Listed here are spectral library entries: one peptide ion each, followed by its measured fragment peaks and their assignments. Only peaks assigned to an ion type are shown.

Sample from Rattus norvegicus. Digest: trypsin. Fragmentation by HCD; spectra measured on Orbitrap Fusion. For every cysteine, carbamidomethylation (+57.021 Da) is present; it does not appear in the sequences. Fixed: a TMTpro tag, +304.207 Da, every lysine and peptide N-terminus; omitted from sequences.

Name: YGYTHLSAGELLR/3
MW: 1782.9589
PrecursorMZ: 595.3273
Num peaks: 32
136.076 202 immonium Y
158.092 56 y1-17
175.119 412 y1
187.071 50 int GE
223.155 110 int HL-28
239.114 68 int TH
251.150 113 int HL
271.176 58 y2-17
300.155 72 int GEL
305.214 129 cleaved tag
345.140 98 int SAGE
384.260 52 y3-17
401.287 133 y3
440.282 47 a1
454.732 61 b5-18(2+)
463.738 182 b5(2+)
468.277 227 b1
498.284 44 y9(2+)
525.299 282 b2
554.790 68 b7-18(2+)
587.351 128 y5
658.387 154 y6
660.367 172 a3
688.362 417 b3
692.346 57 b10(2+)
745.420 999 y7
761.413 93 a4
771.399 279 b4-18
789.409 699 b4
858.503 552 y8
995.561 129 y9
1096.609 48 y10
Chance of being right: 99%